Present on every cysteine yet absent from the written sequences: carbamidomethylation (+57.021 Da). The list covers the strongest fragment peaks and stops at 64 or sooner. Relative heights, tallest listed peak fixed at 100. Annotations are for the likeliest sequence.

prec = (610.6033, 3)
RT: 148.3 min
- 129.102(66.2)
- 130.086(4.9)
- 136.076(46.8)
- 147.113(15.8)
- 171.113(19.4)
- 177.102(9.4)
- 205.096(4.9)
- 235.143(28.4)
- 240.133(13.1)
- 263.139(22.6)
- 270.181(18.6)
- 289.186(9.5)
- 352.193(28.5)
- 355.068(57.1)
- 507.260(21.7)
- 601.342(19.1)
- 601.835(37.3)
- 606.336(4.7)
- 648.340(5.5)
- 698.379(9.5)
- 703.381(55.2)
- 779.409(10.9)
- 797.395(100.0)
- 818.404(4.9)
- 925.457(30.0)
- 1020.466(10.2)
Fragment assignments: 147.11: y1 +K; 289.19: y3 +AA; 507.26: y5 +SM; 703.38: y7 +PV; 352.19: y7^2+; 818.40: y8 +D; 1020.47: y10 +SD; 129.10: y1-H2O; 130.09: y1-NH3
Leading candidate: MEDSTVFSDDPVSMAAK (confidence 0.90)
PTMs: none; Elemental formula: C76H120N18O30S2; Mass error: +1.2 ppm; Matched intensity: 33%; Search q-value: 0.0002

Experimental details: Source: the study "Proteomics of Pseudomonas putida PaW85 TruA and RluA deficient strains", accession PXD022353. Species of origin: Pseudomonas putida KT2440. Recorded for this sample: strain: PaW85 (KT2440 isogenic); material: whole cells; genotype: truA deletion; medium: M9 glucose + casamino acids; time: mid-log phase. The sample was digested using trypsin. Instrument used: LTQ Orbitrap XL.